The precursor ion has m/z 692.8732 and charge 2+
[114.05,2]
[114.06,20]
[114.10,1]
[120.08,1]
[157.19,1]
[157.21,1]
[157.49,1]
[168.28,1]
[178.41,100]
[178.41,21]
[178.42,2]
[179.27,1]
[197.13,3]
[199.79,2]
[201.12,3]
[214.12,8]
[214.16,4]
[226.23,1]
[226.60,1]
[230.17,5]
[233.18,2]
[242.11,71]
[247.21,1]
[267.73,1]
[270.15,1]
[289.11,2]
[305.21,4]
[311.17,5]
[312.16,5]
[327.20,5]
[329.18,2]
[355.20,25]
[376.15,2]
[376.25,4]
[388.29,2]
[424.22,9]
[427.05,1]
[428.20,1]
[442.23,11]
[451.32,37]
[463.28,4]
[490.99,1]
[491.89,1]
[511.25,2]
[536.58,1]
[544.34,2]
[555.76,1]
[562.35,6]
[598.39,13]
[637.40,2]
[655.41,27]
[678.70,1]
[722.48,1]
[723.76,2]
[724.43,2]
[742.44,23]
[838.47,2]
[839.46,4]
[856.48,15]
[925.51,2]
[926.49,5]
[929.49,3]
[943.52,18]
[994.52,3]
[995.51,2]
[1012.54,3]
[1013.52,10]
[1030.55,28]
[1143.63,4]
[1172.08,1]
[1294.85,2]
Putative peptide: [Acetyl]-AQISSNSGFK[TMTpro]
Estimated confidence: almost certain
Molecular formula: C54[13C]7H98N14[15N]2O20; Calculated monoisotopic mass: 1383.7319 Da; Error: -0.0 ppm; Taxon: Homo sapiens; Measured neutral mass: 1383.732 Da; Order not fixed by the main ion series: none
Assignments: 451.32 = y1, 598.39 = y2, 655.41 = y3, 742.44 = y4, 856.48 = y5, 943.52 = y6, 1030.55 = y7, 1143.63 = y8, 114.06 = b1, 242.11 = b2, 355.20 = b3, 442.23 = b4, 637.40 = y3-H2O, 724.43 = y4-H2O, 838.47 = y5-H2O, 839.46 = y5-NH3, 925.51 = y6-H2O, 926.49 = y6-NH3, 1012.54 = y7-H2O, 1013.52 = y7-NH3, 424.22 = b4-H2O, 511.25 = b5-H2O, 214.12 = a2, 327.20 = a3, 201.12 = int(IS), 289.11 = int(SSN), 311.17 = int(QIS-H2O), 329.18 = int(QIS), 376.15 = int(SSNS), 120.08 = imm F, 305.21 = cleaved tag

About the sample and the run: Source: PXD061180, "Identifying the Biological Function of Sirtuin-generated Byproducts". The sample originates from Homo sapiens. Recorded for this sample: strain: HCT116; material: cell lysate; extract: soluble fraction after 48-58 °C heat gradient; multiplexed treatments: water control, O-acetyl-ADP-ribose, ADP-ribose, nicotinamide, NAD, AMP (1 mM each). Digestion of the proteins employed trypsin. The peptide ions were fragmented by HCD; the mass spectrometer was Orbitrap Fusion Lumos.